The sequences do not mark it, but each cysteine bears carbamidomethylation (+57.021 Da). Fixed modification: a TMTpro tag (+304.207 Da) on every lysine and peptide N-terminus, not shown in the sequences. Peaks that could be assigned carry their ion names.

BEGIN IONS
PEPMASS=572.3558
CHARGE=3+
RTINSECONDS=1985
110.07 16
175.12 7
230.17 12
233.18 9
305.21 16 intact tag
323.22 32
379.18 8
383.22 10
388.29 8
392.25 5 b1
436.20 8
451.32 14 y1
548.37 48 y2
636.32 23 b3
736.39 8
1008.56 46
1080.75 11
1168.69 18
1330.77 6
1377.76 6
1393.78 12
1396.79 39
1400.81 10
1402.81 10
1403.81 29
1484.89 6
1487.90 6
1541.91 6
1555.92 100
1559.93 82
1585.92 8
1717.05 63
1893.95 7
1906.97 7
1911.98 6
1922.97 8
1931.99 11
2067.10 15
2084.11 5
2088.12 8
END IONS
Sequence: SEDVKPK - high, 90%
PTMs: only the fixed ones
Formula: C58[13C]21H134N12[15N]6O22
Error: +0.5 ppm
Explained intensity: 14%
Cleavages seen: 4 of 6
Protein's organism: Rattus norvegicus
Observed mass: 1714.046 Da

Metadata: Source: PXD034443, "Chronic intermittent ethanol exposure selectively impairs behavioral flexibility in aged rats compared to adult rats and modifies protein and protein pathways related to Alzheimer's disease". Organism(s): Rattus norvegicus. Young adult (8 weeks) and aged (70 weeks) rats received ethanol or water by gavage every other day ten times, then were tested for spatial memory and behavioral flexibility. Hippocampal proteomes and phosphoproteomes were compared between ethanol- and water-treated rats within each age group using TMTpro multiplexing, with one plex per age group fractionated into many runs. Sample details: material: hippocampus; time: aged (70 weeks old at start); tmt mix: ethanol gavage and water gavage rats; fraction: 3. The enzyme used for digestion was trypsin. Instrument: Q Exactive HF.